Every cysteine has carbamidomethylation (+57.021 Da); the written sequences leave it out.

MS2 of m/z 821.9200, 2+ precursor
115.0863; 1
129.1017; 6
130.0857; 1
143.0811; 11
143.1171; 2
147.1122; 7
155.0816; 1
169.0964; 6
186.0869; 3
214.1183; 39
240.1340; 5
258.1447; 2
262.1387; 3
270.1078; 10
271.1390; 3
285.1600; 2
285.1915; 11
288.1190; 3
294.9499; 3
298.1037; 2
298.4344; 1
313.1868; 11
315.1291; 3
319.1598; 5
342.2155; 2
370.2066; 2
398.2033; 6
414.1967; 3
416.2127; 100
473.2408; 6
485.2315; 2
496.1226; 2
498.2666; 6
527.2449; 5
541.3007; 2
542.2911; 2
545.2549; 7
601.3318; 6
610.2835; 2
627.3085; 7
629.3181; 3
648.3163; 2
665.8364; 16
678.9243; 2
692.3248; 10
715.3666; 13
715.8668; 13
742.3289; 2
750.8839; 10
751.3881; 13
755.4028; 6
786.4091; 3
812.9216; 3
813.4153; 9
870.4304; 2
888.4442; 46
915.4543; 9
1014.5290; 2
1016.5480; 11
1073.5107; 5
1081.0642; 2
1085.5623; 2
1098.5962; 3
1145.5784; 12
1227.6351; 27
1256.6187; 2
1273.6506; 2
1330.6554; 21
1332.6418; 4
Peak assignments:
y1 147.1122
y2 262.1387
y3 319.1598
y4 416.2127
y5 545.2549
y6 692.3248
y8 888.4442
y9 1016.5480
y10 1145.5784
y11 1273.6506
y12 1330.6554
y12^2+ 665.8364
y13^2+ 715.3666
y14^2+ 750.8839
y15^2+ 786.4091
b2 143.0811
b3 214.1183
b4 313.1868
b5 370.2066
b6 498.2666
b7 627.3085
b8 755.4028
b11 1098.5962
b12 1227.6351
y1-H2O 129.1017
y1-NH3 130.0857
y4-H2O 398.2033
y5-H2O 527.2449
y8-H2O 870.4304
y11-NH3 1256.6187
b7-NH3 610.2835
a2 115.0863
a4 285.1915
a5 342.2155
prec-H2O^2+ 812.9216
prec-NH3^2+ 813.4153
PG internal 155.0816
GQ internal 186.0869
EK-H2O internal 240.1340
EK internal 258.1447
PGD internal 270.1078
GQE internal 315.1291
VGQE internal 414.1967
PVFE internal 473.2408
y13^2+ iso1 715.8668
y14^2+ iso1 751.3881
Shortlist:
* AAAVGQEKPVFEPGDK | confident
Calculated monoisotopic mass: 1641.8362 Da
Bond coverage: 14 of 15
Species: Homo sapiens
Order not fixed by the main ion series: P9-V10

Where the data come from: The sample under study is from Homo sapiens. Note that fragmentation was by HCD.